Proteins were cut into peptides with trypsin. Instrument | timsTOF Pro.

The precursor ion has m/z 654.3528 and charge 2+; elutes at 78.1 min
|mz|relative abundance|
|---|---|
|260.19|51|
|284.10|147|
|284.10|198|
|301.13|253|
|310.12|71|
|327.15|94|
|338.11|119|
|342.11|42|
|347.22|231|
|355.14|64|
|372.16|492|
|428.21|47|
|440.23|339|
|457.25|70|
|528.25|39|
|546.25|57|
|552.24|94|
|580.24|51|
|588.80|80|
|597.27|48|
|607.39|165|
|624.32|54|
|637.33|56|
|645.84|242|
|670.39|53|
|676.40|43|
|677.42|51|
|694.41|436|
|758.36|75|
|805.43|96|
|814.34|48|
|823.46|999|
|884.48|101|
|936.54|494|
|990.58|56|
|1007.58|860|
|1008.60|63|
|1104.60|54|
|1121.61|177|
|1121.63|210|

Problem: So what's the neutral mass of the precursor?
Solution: The expression (m/z − 1.00728) × 2 evaluates to 1306.691 Da.

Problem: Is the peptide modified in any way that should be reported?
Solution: None.

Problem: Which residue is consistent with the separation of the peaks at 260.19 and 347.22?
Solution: The two peaks differ by 87.03; this matches serine (S), residue mass 87.03.

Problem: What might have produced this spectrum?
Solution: WNAIESFISLK
Probability correct: 0.99
Also possible: none

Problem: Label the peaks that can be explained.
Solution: y2 at 260.19, y3 at 347.22, y5 at 607.39, y6 at 694.41, y7 at 823.46, y8 at 936.54, y9 at 1007.58, y10 at 1121.63, b2 at 301.13, b3 at 372.16, y6-H2O at 676.40, y7-H2O at 805.43, y10-NH3 at 1104.60, b2-NH3 at 284.10, b3-NH3 at 355.14, b5-NH3 at 597.27, parent-NH3 2+ at 645.84, internal NAIE at 428.21

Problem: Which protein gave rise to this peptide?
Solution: Peptidyl-prolyl cis-trans isomerase (SAMN05444388_10670, A0A1M5PVV8), residues 164 to 174.